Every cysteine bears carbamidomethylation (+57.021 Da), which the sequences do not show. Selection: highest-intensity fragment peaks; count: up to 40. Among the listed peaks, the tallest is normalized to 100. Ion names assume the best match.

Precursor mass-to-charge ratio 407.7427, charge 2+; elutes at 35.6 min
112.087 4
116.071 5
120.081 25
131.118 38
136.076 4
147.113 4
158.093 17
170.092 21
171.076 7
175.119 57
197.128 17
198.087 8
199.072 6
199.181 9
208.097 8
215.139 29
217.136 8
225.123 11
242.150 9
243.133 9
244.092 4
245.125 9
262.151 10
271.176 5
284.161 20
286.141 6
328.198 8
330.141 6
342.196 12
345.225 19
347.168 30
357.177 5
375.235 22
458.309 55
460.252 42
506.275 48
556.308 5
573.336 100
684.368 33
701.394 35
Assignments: 175.119 = y1 +R, 345.225 = y3 +GL, 458.309 = y4 +L, 573.336 = y5 +D, 701.394 = y6 +Q, 242.150 = b2 +LQ, 357.177 = b3 +D, 158.093 = y1-NH3, 271.176 = y2-NH3, 328.198 = y3-NH3, 556.308 = y5-NH3, 684.368 = y6-NH3, 342.196 = y6-H2O++, 225.123 = b2-NH3, 244.092 = int(QD), 286.141 = int(DLG), 112.087 = imm. R-NH3
Rank 1: LQDLGLR, 0.99
Error: -0.0 ppm | Share of listed intensity explained: 50% | Bonds covered: 5 of 6 | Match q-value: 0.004 | Source protein: Putative hydrolase DDAH2 (DDAH2, O95865) | Residues: 107-113 | Protein's organism: Homo sapiens | Specificity: one end was not made by the enzyme

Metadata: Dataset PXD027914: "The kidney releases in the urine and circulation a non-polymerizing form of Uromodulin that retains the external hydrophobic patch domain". Source species: Homo sapiens. The sample: material: urine; method: Orbitrap Exploris 480, FAIMS 3 compensation voltages, 180 min gradient. Proteins were proteolysed with trypsin. These are HCD spectra.